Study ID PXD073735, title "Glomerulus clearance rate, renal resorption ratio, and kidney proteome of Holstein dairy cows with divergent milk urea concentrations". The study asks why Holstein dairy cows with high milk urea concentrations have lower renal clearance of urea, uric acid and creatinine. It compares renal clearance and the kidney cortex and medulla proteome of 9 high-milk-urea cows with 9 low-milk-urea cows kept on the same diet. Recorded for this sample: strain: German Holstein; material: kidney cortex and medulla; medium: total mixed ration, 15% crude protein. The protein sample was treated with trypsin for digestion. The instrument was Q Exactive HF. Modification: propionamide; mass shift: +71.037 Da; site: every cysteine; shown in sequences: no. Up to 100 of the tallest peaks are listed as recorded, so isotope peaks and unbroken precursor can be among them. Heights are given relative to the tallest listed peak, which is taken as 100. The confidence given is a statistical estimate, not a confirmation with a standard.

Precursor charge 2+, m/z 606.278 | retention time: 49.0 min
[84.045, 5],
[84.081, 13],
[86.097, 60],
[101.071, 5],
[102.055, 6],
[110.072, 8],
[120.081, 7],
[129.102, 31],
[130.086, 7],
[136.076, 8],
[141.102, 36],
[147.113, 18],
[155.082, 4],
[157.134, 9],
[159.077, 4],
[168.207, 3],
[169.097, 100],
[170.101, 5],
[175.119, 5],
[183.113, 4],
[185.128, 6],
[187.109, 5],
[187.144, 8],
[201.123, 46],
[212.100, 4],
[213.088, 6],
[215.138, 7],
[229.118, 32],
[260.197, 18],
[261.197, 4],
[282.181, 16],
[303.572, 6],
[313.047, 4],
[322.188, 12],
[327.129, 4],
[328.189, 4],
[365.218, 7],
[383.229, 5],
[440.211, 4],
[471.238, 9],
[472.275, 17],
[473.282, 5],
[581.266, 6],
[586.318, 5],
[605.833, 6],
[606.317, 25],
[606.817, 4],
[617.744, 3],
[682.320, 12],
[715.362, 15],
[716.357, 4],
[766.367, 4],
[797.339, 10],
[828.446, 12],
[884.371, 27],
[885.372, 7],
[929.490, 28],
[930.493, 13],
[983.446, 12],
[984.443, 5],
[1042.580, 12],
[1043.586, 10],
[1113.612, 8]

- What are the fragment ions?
  immonium L/I (86.097) | immonium F (120.081) | y1 (175.119) | a2 (201.123) | b2 (229.118) | y2 (322.188) | b3 (328.189) | y5 (581.266) | y6 (682.320) | y7 (797.339) | y8 (884.371) | y8 isotope (885.372) | y9 (983.446) | y9 isotope (984.443)

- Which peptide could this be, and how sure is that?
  {"DIVSDTSGDFR": "99%"}

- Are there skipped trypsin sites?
  The peptide contains none.

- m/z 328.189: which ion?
  Identity of m/z 328.189: b3 - the first 3 residues (DIV), charge 1+.